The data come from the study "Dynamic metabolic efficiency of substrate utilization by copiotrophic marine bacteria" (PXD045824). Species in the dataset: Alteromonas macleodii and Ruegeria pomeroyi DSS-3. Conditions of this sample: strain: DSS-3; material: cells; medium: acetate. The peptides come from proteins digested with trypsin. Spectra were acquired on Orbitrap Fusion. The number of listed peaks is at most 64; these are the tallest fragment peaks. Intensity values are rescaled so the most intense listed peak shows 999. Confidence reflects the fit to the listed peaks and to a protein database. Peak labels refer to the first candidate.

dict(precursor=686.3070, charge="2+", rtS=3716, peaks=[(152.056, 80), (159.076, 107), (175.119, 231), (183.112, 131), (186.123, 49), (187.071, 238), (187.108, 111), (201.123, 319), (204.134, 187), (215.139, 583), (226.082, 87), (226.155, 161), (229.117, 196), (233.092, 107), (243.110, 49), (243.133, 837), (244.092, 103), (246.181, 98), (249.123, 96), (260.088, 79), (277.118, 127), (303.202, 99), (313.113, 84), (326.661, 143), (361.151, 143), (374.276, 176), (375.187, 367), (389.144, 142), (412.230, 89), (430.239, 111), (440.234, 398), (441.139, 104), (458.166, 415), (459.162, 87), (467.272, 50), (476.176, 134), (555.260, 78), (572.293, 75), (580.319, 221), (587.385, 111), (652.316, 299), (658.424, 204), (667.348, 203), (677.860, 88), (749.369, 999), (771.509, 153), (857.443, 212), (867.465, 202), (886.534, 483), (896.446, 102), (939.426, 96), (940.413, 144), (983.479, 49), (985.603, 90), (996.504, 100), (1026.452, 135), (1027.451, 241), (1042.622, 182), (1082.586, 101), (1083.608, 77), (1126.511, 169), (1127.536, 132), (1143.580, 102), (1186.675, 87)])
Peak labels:
ion	m/z
y1	175.12
y4	440.23
y5	555.26
y6	652.32
y6++	326.66
y7	749.37
y7++	375.19
y8	896.45
y9	983.48
b2	226.08
b3	389.14
b4	476.18
b4-H2O	458.17
a3	361.15
Top hit: (pyro)-QNYSFPPDHGAR, high
Formula: C61H82N18O19
Calculated monoisotopic mass: 1370.6004 Da
Matched intensity: 31%
Bonds covered: 8 of 11
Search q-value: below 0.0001
Species: Ruegeria pomeroyi
Measured neutral mass: 1370.599 Da
Another precursor seems to contribute: EVFESLSPAHQK [z=2] - b2 229.12, y3 412.23, y5 580.32, y6 667.35, y8 867.47, y9 996.50, y10 1143.58